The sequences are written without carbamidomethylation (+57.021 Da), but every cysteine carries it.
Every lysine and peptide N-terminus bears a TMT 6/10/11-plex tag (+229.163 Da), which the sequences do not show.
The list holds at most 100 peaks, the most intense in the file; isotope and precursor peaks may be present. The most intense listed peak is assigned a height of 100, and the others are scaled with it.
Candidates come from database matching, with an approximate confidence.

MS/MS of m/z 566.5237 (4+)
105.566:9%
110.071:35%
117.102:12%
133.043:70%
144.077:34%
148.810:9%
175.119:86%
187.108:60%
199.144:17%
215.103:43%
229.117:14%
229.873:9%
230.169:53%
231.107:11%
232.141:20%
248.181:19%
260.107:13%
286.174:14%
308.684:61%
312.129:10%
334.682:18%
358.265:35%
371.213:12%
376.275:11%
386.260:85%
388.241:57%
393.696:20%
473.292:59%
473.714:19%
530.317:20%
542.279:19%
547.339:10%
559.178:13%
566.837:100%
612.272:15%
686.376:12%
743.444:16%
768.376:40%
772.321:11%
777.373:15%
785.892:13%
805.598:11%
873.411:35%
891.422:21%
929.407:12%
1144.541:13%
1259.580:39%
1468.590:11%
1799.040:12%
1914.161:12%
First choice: GVSGSCNIDVVCPEGDGRR (99%)
PTMs: only the fixed ones; Precursor mass error: -1.2 ppm; Intensity explained: 63%; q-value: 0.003; Source protein: Protease 1 (P15636); Protein positions: 206-224; Order taken from the database: G1-V2, S5-C6, P13-D16, G17-R18
Peaks accounted for: 133.043 (imm(C(cam))), 175.119 (y1), 187.108 (internal VS), 199.144 (internal VV), 215.103 (internal DV), 229.117 (internal ID), 230.169 (cleaved tag), 260.107 (internal VC), 358.265 (a2), 371.213 (y3-NH3), 386.260 (b2), 388.241 (y3), 393.696 (y7++), 473.292 (b3), 473.714 (y8++), 530.317 (b4), 542.279 (y5-H2O), 612.272 (internal PEGDGR), 768.376 (y7-H2O), 777.373 (b6), 873.411 (b7-H2O), 891.422 (b7), 1144.541 (y10), 1259.580 (y11)

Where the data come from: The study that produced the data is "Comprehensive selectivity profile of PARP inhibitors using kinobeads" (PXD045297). This one is from Homo sapiens. Lysate mix (HEK293, K-562, placenta, HepG2) incubated with kinobeads and inhibitor dose series (30 uM start, 5-fold dilution); TMT labelled, no offline fractionation, Orbitrap LC-MS/MS. Sample details: material: lysate mix of HEK293, K-562, HepG2 cells and placenta; method: kinobeads pull-down, TMT labelled. For digestion, trypsin was used.